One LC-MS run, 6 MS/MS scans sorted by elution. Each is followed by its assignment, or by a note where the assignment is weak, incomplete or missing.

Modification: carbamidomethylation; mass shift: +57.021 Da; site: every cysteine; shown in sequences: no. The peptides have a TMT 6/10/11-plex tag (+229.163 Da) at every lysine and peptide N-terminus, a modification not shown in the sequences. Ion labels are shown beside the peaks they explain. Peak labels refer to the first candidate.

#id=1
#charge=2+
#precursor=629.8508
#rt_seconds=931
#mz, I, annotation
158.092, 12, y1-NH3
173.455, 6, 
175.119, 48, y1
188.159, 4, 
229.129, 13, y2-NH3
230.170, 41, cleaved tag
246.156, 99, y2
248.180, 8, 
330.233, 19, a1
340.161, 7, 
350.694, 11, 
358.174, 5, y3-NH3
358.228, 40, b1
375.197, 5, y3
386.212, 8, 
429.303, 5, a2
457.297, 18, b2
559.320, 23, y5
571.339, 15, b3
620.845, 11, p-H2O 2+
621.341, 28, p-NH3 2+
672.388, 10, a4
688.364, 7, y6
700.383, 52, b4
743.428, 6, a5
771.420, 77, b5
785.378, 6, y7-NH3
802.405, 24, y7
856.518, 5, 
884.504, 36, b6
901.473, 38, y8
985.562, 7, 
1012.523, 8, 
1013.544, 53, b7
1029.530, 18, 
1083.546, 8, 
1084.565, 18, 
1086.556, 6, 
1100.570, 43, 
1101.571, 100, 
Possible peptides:
1) QVNEAIEAR: almost certain
Theoretical neutral mass: 1257.6880 Da | Neutral mass: 1257.687 Da

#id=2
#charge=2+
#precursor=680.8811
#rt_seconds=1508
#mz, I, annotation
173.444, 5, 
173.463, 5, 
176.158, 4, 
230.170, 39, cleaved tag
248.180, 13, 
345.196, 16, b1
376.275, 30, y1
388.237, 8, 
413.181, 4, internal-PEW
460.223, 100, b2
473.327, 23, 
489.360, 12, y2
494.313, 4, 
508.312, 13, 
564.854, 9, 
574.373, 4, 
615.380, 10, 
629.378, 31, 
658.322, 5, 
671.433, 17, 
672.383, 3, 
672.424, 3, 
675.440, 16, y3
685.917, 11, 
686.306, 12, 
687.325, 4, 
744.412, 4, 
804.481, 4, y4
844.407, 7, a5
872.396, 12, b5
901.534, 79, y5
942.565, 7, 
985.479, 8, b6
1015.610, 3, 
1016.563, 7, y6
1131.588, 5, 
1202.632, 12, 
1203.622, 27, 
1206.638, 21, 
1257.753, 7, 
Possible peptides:
1) DDPEWLK: almost certain
Theoretical neutral mass: 1359.7440 Da | Neutral mass: 1359.748 Da

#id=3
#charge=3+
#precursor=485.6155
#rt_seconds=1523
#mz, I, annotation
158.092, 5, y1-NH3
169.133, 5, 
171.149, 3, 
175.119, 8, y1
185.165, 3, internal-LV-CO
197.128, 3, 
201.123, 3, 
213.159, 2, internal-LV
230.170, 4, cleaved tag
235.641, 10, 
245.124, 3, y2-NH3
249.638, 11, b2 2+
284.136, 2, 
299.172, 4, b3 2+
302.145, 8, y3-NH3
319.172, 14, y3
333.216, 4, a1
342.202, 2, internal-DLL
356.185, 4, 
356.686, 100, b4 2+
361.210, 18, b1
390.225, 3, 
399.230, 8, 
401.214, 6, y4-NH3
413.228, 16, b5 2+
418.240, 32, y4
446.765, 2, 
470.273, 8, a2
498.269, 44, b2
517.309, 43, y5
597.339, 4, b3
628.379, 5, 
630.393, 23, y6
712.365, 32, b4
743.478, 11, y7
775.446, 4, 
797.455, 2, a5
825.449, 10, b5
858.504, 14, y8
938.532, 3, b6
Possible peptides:
1) MHVDLLVVGSR: almost certain
Theoretical neutral mass: 1453.8278 Da | Neutral mass: 1453.825 Da

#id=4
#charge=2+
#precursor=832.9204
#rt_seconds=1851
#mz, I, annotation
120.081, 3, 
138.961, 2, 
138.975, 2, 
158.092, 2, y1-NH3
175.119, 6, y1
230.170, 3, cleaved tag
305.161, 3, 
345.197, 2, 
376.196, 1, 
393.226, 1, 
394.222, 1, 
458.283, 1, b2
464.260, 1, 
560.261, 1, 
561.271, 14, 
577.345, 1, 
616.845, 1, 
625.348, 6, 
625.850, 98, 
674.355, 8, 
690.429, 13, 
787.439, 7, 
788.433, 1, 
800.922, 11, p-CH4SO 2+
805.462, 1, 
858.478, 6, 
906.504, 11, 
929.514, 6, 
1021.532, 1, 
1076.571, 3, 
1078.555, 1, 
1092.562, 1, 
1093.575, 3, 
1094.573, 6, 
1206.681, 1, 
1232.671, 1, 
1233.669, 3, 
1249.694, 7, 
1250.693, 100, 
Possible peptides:
1) IDELEEM[Oxidation]LTGNR: about even
Neutral mass: 1663.826 Da

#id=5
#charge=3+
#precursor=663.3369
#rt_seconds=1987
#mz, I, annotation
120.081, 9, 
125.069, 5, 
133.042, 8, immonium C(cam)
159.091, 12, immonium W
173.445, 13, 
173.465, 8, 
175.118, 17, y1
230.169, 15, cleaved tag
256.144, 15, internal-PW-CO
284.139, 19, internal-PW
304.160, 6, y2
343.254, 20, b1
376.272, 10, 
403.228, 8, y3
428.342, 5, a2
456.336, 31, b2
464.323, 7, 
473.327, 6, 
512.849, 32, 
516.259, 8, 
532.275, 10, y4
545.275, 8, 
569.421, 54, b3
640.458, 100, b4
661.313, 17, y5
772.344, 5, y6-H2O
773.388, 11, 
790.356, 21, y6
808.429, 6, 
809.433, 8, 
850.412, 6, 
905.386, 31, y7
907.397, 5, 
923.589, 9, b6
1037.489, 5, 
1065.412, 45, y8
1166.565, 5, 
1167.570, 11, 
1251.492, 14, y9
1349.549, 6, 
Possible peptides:
1) LILAPWCDEEEVER: almost certain
Theoretical neutral mass: 1986.9924 Da | Neutral mass: 1986.989 Da

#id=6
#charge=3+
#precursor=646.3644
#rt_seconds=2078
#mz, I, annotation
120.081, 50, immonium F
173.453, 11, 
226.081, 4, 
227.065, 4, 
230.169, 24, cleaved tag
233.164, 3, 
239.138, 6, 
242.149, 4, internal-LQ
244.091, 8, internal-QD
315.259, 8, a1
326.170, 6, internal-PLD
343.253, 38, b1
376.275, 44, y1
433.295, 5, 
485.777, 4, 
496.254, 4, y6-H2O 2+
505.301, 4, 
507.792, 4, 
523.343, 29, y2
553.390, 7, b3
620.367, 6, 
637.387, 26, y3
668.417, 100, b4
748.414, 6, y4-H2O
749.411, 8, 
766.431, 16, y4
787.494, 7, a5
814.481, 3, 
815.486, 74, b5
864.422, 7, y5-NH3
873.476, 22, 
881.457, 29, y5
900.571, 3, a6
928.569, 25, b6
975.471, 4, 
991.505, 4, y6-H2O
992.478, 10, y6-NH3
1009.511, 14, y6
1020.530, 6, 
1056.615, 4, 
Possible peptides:
1) IPLDFLQDENFK: almost certain
Theoretical neutral mass: 1936.0712 Da | Neutral mass: 1936.071 Da

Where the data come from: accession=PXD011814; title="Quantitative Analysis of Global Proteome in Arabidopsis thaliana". Organism of origin: Arabidopsis thaliana. Recorded for this sample: material: seedling. Cleavage enzyme: trypsin. Acquired on Q Exactive with HCD.